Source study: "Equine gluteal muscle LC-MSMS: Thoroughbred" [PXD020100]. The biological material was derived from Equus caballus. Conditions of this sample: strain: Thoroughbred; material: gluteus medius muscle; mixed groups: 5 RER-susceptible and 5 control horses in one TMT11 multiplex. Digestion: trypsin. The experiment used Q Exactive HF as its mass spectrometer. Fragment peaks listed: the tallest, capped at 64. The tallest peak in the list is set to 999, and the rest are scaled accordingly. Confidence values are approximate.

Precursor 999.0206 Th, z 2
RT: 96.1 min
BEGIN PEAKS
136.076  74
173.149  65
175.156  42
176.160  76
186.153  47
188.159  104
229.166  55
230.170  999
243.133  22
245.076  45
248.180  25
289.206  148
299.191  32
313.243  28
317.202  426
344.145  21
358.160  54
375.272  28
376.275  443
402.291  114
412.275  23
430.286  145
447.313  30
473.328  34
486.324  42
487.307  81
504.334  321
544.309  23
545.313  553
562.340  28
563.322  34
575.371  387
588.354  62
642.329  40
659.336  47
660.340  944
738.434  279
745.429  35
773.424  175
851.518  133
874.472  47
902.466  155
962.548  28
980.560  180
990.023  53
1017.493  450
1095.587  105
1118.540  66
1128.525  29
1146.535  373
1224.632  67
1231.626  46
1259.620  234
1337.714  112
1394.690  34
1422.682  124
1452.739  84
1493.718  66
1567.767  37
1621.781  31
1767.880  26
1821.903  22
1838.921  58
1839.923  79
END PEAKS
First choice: (tmt)-VTQEGSAYEWLQK(tmt)
Conf.: uncertain
Measured neutral mass: 1996.027 Da
Identified fragments: 376.275: y1, 504.334: y2, 902.466: b7, 430.286: b2, 1422.682: y10-NH3, 402.291: a2, 1095.587: y6, 487.307: y2-NH3, 136.076: immonium Y, 1493.718: b11, 990.023: precursor-H2O++, 874.472: a7, 1567.767: y11, 1621.781: b12, 412.275: b2-H2O